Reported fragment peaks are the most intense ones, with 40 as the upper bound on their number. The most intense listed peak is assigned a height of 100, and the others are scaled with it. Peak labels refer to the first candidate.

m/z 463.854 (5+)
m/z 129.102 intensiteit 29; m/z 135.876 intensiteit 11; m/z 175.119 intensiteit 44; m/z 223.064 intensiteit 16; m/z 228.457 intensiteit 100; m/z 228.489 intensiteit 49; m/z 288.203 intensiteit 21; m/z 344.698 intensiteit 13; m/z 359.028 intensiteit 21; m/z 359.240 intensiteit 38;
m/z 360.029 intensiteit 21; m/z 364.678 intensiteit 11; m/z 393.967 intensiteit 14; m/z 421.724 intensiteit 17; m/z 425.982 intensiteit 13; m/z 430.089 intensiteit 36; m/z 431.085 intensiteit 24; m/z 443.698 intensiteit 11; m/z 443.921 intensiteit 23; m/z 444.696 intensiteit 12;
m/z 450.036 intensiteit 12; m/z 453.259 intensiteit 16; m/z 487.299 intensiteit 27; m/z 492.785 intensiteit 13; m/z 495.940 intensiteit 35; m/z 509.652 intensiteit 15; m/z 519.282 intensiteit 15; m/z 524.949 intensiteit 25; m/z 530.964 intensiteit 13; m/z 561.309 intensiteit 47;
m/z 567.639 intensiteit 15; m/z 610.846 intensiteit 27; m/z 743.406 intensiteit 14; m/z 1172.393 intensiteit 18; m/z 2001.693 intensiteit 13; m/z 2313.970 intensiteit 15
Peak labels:
175.12  y1 +R
288.20  y2 +L
359.24  y3 +A
487.30  y4 +Q
743.41  y6 +QQ
492.79  b8^2
561.31  b9^2 +H
610.85  b10^2 +V
453.26  b11^3 +H
495.94  b12^3 +Q
524.95  b13^3 +S
567.64  b14^3 +Q
Likeliest peptide: RRLEQSTLHVHQSQQQALR - near certain
PTMs: none
Monoisotopic mass: 2314.2367 Da
Bonds covered: 11 of 18
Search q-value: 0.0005
Order not shown by the fragments: R1-L8

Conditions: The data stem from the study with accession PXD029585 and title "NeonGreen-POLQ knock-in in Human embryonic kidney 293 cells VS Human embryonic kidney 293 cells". The biological material was derived from Homo sapiens. Pull-down of endogenously NeonGreen-tagged DNA polymerase theta (Polθ) from nuclear extracts of HEK-293T knock-in cells to identify its binding partners, compared with the same beads incubated in extracts of untagged parental HEK cells. The study addresses how Polθ repairs DNA double-strand breaks in mitosis and interacts with homologous recombination proteins; three independent experiments were analysed. Sample details: strain: HEK-293T; material: nuclear extract; extract: mNeonGreen-Trap immunoprecipitation. Protease used: trypsin. The instrument was Orbitrap Exploris 480, and the fragmentation method was HCD.